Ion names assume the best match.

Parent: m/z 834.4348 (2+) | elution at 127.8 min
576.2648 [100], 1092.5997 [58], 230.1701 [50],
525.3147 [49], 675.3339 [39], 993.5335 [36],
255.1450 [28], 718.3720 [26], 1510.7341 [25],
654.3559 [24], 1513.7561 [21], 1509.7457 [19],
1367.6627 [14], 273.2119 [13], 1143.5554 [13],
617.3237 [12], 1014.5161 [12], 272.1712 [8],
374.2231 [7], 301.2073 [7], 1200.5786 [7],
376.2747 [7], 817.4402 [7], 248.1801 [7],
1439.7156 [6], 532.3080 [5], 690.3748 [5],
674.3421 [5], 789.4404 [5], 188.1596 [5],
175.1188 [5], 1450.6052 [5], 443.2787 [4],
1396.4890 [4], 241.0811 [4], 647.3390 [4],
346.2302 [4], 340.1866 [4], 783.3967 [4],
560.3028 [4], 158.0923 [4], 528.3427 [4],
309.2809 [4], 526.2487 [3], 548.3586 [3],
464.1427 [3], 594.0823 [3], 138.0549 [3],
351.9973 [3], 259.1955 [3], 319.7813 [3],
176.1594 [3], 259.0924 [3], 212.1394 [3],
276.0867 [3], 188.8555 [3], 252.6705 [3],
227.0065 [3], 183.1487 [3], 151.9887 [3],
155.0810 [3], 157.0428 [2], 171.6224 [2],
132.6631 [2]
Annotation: {"y_1": 175.1188, "y_2": 272.1712, "y_5": 525.3147, "y_6": 654.3559, "y_7": 783.3967, "y_9": 993.5335, "y_10": 1092.5997, "y_12": 1367.6627, "b_1": 301.2073, "b_3": 576.2648, "b_4": 675.3339, "b_7": 1014.5161, "b_8": 1143.5554, "b_9": 1200.5786, "y_1-NH3": 158.0923, "y_2-NH3": 255.1450, "a_1": 273.2119, "a_4": 647.3390, "internal GP": 155.0810, "internal EE-H2O": 241.0811, "internal EE": 259.0924, "internal PIE": 340.1866, "internal PIEEG": 526.2487, "whole tag": 230.1701}
Top hit: [TMT6plex]-AC[Carbamidomethyl]DVPIEEGPVPR (almost certain, 99%)
Modifications: a TMT 6/10/11-plex tag on the N-terminus and carbamidomethylation on C2; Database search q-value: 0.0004; Measured neutral mass: 1666.855 Da

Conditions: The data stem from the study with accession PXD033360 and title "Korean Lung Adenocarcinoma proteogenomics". In terms of species, the sample is from Homo sapiens. The sample: material: lung tissue; clinical group: never-smoker lung adenocarcinoma without EGFR or ALK alteration; extract: tryptic peptides, high-pH reversed-phase fraction, global proteome; fraction: 11. Digest: trypsin. Instrument used: Q Exactive. Fragmentation used: HCD.